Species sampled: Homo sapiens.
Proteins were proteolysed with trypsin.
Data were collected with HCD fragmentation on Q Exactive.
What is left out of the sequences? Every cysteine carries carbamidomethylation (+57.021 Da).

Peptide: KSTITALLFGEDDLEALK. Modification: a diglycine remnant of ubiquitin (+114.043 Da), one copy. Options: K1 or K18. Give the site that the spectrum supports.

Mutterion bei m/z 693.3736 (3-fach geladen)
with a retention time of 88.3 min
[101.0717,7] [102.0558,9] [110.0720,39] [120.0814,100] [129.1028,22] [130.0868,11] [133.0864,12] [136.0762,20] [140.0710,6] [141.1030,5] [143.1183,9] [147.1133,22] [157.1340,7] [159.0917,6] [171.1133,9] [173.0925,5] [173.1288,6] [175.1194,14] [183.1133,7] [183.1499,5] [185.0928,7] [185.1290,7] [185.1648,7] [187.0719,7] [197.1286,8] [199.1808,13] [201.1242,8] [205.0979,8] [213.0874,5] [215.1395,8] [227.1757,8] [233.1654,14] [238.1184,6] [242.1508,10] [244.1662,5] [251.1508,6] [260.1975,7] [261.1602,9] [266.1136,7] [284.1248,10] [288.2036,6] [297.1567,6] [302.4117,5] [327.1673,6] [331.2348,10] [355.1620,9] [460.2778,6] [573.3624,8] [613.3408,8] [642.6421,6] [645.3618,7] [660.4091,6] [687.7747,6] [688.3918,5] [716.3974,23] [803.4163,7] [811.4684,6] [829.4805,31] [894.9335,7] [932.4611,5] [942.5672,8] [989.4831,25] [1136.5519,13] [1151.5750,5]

It is K1, and not K18, that fits b6 at 716.3974, b7 at 829.4805 and y9 at 989.4831. K1 is the site: K[+114.0429]STITALLFGEDDLEALK.

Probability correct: 99%
Assignments:
147.1133	y1
260.1975	y2
331.2348	y3
460.2778	y4
573.3624	y5
688.3918	y6
803.4163	y7
932.4611	y8
989.4831	y9
1136.5519	y10
645.3618	b5
716.3974	b6
829.4805	b7
942.5672	b8
129.1028	y1-H2O
130.0868	y1-NH3
811.4684	b7-H2O
157.1340	int. AL-CO
173.0925	int. TA
185.1290	int. AL
187.0719	int. GE
197.1286	int. TI-H2O
199.1808	int. LL-CO
205.0979	int. FG
215.1395	int. TI
227.1757	int. LL
233.1654	int. LF-CO
261.1602	int. LF
102.0558	imm(E)
120.0814	imm(F)